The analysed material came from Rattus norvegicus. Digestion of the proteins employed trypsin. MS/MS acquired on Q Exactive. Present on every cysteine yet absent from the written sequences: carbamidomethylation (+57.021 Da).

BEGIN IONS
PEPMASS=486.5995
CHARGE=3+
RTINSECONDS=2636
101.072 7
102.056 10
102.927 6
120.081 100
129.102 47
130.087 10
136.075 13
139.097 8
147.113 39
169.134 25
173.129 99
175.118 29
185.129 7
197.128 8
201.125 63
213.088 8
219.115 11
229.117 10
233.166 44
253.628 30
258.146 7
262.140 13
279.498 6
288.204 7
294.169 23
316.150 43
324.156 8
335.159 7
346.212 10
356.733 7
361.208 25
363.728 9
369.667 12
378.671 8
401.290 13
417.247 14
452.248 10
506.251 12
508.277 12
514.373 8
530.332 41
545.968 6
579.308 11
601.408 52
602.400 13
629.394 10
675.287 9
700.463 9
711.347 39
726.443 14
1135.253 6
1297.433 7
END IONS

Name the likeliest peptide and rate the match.
SLDLSTDPVLAAQK
Match confidence: confident
Close rivals: none found

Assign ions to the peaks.
y1 at 147.113; y3 at 346.212; y4 at 417.247; y5 at 530.332; y6 at 629.394; y7 at 726.443; y7 2+ at 363.728; b2 at 201.125; b3 at 316.150; y1-H2O at 129.102; y1-NH3 at 130.087; y2-NH3 at 258.146; a2 at 173.129; Q immonium at 101.072